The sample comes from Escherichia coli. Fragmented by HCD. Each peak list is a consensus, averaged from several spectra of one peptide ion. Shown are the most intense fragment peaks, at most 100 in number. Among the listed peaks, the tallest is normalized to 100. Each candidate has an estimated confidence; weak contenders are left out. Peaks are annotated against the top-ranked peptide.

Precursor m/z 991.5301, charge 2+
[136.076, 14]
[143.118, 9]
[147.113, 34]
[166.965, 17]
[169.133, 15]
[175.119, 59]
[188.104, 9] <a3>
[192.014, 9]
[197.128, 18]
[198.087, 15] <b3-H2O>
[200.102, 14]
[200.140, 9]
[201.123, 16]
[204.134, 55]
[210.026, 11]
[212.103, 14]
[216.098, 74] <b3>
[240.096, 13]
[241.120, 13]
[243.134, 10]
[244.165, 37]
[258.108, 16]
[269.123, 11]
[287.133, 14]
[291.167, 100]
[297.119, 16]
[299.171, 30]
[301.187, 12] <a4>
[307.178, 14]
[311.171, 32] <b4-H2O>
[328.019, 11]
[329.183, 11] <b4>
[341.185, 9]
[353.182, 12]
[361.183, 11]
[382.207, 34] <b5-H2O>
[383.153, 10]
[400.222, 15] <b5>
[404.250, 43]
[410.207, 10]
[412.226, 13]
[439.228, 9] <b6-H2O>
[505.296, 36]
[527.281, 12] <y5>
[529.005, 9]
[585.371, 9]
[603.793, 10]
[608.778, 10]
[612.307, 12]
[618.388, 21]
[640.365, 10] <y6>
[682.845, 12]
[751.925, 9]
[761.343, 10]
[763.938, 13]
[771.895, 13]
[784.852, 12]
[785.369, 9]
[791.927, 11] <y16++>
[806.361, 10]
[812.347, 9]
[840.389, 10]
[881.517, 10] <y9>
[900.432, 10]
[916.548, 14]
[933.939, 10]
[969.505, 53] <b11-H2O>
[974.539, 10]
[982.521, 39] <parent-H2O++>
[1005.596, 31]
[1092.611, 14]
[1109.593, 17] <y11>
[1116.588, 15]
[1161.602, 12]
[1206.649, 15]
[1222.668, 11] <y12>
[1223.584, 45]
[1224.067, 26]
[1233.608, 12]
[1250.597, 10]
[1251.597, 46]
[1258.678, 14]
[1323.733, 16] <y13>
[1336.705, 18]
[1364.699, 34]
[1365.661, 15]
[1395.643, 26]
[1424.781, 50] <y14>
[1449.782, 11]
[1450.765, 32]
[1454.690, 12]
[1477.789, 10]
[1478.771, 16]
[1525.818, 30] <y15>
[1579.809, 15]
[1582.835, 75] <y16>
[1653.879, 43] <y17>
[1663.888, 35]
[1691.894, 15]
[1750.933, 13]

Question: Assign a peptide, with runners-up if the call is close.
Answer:
1. GGTLAGTTTLNNGAILTLSGK with a sodium ion in place of a proton (+21.982 Da) (unlocalised) [confident, 99%]

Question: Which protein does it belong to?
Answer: Antigen 43 (flu, P39180), residues 445 to 465.

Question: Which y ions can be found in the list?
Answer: y5, y6, y9, y11, y12, y13, y14, y15, y16 and y17.

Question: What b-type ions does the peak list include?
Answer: b3, b4 and b5.